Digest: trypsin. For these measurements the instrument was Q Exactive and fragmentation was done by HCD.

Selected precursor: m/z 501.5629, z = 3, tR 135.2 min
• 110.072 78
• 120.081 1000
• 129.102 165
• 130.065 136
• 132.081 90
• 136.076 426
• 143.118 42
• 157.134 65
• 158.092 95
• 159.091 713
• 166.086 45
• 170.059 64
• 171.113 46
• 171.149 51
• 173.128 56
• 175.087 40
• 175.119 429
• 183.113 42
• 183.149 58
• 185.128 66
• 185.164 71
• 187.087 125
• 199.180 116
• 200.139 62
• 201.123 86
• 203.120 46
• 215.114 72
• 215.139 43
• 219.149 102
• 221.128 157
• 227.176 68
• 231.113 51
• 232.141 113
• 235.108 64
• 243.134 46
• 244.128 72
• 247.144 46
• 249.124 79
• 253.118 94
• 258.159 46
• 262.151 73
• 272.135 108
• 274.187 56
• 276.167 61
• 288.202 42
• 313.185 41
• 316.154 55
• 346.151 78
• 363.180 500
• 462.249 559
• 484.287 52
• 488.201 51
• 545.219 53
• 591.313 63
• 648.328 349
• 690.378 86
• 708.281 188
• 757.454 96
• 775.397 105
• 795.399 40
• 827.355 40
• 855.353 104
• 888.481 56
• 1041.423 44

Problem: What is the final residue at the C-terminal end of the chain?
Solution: That is arginine (R).

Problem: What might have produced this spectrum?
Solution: KDEDGYFWVMGR
Posterior probability: 0.99

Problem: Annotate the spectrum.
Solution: immonium F = 120.081, immonium W = 159.091, y4 = 462.249, y3 = 363.180, y1 = 175.119, immonium Y = 136.076, y5 = 648.328, b6 = 708.281, b3^2 = 187.087, y2 = 232.141, b7 = 855.353, y1-17 = 158.092, y3-17 = 346.151, y2-17 = 215.114, b2 = 244.128, y5-17^2 = 316.154, b5 = 545.219, b4 = 488.201, b8 = 1041.423, a7 = 827.355, y6 = 795.399

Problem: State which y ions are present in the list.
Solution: y1, y2, y3, y4, y5 and y6.

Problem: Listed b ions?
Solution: b2, b3, b4, b5, b6, b7 and b8.

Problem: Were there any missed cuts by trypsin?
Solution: 1 missed: after K1.

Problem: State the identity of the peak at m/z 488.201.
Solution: m/z: 488.201 | Ion: b4 | Description: the first 4 residues (KDED), charge 1+